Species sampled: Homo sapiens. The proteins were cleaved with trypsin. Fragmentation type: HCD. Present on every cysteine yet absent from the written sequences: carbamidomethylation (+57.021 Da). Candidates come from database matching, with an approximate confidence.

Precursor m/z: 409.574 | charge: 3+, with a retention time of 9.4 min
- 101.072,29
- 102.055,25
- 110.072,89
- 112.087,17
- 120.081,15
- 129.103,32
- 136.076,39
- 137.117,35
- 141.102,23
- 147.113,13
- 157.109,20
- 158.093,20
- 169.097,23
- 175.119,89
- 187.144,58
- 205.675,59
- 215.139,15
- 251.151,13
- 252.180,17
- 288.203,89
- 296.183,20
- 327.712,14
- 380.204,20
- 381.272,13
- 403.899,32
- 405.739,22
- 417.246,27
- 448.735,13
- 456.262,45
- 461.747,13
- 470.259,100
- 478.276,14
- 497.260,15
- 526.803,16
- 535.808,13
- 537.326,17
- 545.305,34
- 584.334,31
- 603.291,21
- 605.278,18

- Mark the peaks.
  175.12,y(1) +R
288.20,y(2) +L
417.25,y(3) +E
545.31,y(4) +Q
535.81,y(8)²⁺
157.11,b(2)²⁺ +RR
405.74,b(6)²⁺
470.26,b(7)²⁺ +E
526.80,b(8)²⁺ +L
158.09,y(1)-NH3
296.18,b(2)-NH3
537.33,b(4)-NH3
461.75,b(7)-NH3²⁺
403.90,prec-NH3³⁺
101.07,imm. Q
102.06,imm. E
112.09,imm. R-NH3

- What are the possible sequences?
  1) RRLQQQELR: 99%

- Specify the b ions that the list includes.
  b2, b6, b7 and b8.

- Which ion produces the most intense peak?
  For m/z 470.259, the assignment is b(7)²⁺: the first 7 residues (RRLQQQE), charge 2+.

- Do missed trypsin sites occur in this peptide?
  Yes, 2: after R1 and R2.

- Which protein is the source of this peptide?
  Kinesin-like protein KIF2A (KIF2A, O00139), residues 173 to 181.